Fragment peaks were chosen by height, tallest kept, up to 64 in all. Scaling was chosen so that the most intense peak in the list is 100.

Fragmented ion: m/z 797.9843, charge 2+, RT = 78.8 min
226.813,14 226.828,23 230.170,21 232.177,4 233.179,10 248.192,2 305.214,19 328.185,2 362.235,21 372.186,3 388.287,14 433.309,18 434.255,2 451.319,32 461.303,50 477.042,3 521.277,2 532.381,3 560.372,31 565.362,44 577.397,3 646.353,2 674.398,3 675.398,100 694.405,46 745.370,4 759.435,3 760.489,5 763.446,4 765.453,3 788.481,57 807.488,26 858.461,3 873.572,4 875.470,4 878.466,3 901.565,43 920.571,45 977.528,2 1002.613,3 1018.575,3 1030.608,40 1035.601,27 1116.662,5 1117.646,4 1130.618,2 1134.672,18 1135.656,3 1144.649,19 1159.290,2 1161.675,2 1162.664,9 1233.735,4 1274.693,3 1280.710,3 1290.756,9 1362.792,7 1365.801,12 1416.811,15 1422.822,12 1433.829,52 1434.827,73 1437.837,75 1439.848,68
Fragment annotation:
451.319 → y1
565.362 → y2
694.405 → y3
807.488 → y4
920.571 → y5
1035.601 → y6
1134.672 → y7
1233.735 → y8
362.235 → b1
461.303 → b2
560.372 → b3
675.398 → b4
788.481 → b5
901.565 → b6
1030.608 → b7
1144.649 → b8
1018.575 → y6-NH3
1116.662 → y7-H2O
1117.646 → y7-NH3
433.309 → a2
532.381 → a3
760.489 → a5
873.572 → a6
1002.613 → a7
328.185 → VDL internal
305.214 → whole tag
Assignment: [TMTpro]-GVVDLLENK[TMTpro]
Confidence: 99%
Other contenders: none
Calculated monoisotopic mass: 1593.9587 Da; Bond coverage: 8 of 8; Source protein: Elongation factor G 1 (fusA1, Q6MJ13); Position in protein: 179-187; Protein's organism: Bdellovibrio bacteriovorus; Measured neutral mass: 1593.954 Da; Stretches of unproven order: none

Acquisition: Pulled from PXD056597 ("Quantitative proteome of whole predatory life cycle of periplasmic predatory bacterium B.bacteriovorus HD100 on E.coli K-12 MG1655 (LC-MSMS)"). The sample derives from Bdellovibrio bacteriovorus HD100. Conditions of this sample: strain: HD100 and K-12 MG1655; material: cell pellet; genotype: wild type; medium: Ca/HEPES buffer. Enzyme: trypsin. The experiment used Orbitrap Fusion Lumos as its mass spectrometer.